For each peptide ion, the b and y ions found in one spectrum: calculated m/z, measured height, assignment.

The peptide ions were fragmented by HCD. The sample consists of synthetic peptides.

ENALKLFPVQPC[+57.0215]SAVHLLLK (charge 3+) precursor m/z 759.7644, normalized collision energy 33
147.113	9	y1
244.093	9	b2
260.197	9	y2
315.130	20	b3
373.281	7	y3
408.734	1	b7^2
428.214	9	b4
457.261	7	b8^2
486.365	5	y4
506.795	2	b9^2
520.800	5	y9^2
556.309	2	b5
569.326	49	y10^2
623.424	21	y5
669.393	15	b6
722.492	7	y6
731.416	4	y13^2
793.529	8	y7
804.950	2	y14^2
816.461	30	b7
880.561	19	y8
913.514	6	b8
925.540	2	y16^2
1009.548	3	b18^2
1012.583	23	b9
1040.592	13	y9
1137.645	100	y10
1140.641	8	b10
1265.703	2	y11
1461.825	2	y13

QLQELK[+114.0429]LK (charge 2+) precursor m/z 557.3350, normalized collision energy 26
147.113	39	y1
242.150	31	b2
260.197	44	y2
370.208	8	b3
436.764	20	y6^2
502.335	66	y3
615.419	67	y4
744.461	93	y5
872.520	100	y6
985.604	10	y7

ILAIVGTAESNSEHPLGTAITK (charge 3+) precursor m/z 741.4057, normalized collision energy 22
227.175	22	b2
248.160	2	y2
298.213	29	b3
411.297	20	b4
510.365	15	b5
567.386	3	b6
577.314	1	y11^2
634.336	2	y12^2
668.434	1	b7
677.852	5	y13^2
739.471	1	b8
742.373	11	y14^2
777.892	13	y15^2
800.488	3	y8
828.415	18	y16^2
856.926	100	y17^2
906.460	79	y18^2
937.547	2	y9
963.002	19	y19^2
998.521	45	y20^2
1055.063	3	y21^2

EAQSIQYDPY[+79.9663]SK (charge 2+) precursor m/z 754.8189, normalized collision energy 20
147.113	3	y1
201.087	2	b2
234.145	8	y2
329.146	18	b3
416.178	12	b4
477.174	2	y3
529.262	26	b5
574.227	100	y4
654.779	34	y10^2
657.320	21	b6
689.254	64	y5
820.384	19	b7
852.318	68	y6
935.411	29	b8
980.376	57	y7
1093.460	26	y8
1180.492	44	y9
1275.493	2	b10

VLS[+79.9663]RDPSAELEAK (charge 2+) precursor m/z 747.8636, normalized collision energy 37
147.113	60	y1
213.160	4	b2
218.150	100	y2
347.193	22	y3
460.277	20	y4
480.238	2	y9^2
558.288	2	y10^2
589.319	5	y5
651.286	2	b5
660.356	4	y6
698.329	3	y12^2
747.388	27	y7
844.441	28	y8
959.468	3	y9
1035.451	6	b9

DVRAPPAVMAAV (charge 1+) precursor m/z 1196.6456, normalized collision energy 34
215.103	2	b2
371.204	27	b3
442.241	21	b4
539.294	2	b5
707.383	2	b7
755.412	41	y8
806.452	2	b8
826.449	3	y9
937.492	3	b9
982.550	15	y10
1079.567	6	b11
1081.619	100	y11

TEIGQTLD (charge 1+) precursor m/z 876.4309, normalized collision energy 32
231.098	100	b2
247.129	9	y2
344.182	30	b3
348.177	10	y3
401.203	23	b4
476.235	6	y4
529.262	12	b5
630.309	13	b6
646.341	7	y6

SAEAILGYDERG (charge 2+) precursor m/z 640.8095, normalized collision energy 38
159.076	78	b2
232.140	15	y2
288.119	71	b3
359.156	59	b4
361.183	98	y3
472.240	10	b5
476.210	8	y4
639.273	15	y5
696.295	80	y6
809.379	100	y7
922.463	29	y8
993.500	13	y9
1122.543	9	y10